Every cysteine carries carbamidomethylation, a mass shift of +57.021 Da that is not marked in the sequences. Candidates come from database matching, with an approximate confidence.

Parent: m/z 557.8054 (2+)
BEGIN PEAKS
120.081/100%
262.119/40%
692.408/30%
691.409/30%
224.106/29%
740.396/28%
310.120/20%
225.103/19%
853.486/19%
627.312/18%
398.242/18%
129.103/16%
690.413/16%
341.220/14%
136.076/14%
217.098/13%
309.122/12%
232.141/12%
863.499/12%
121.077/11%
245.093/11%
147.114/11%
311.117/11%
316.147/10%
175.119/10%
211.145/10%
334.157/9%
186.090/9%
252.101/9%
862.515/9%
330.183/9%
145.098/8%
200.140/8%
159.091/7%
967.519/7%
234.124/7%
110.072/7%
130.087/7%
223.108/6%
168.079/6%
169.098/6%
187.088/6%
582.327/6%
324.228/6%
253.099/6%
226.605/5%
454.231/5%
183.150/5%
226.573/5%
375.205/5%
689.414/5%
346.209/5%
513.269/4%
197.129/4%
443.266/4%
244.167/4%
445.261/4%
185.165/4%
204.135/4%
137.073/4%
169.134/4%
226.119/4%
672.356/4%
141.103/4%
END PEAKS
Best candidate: FNILNDGPPK, probability 99%
Elemental formula: C51H79N13O15
Monoisotopic mass: 1113.5819 Da
Error: +12.9 ppm
Matched intensity: 41%
Source protein: UPF0603 protein At1g54780, chloroplastic (At1g54780, Q9ZVL6)
Residues: 87-96
Species: Arabidopsis thaliana
Precursor neutral mass: 1113.596 Da
Cleavage: one end was not made by the enzyme
Annotation: y1 +K at 147.114 | y2 +P at 244.167 | y3 +P at 341.220 | y4 +G at 398.242 | y5 +D at 513.269 | y6 +N at 627.312 | y7 +L at 740.396 | y8 +I at 853.486 | y9 +N at 967.519 | b2 +FN at 262.119 | b3 +I at 375.205 | y1-H2O at 129.103 | y1-NH3 at 130.087 | b2-NH3 at 245.093 | a2 at 234.124 | imm. F at 120.081

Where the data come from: Origin (species): Arabidopsis thaliana. Recorded for this sample: strain: Col-0; genotype: wild type; treatment: 15N metabolic labelling. Peptides were produced with trypsin as the protease. Tandem mass spectra were obtained on Orbitrap Exploris 240 by means of HCD fragmentation.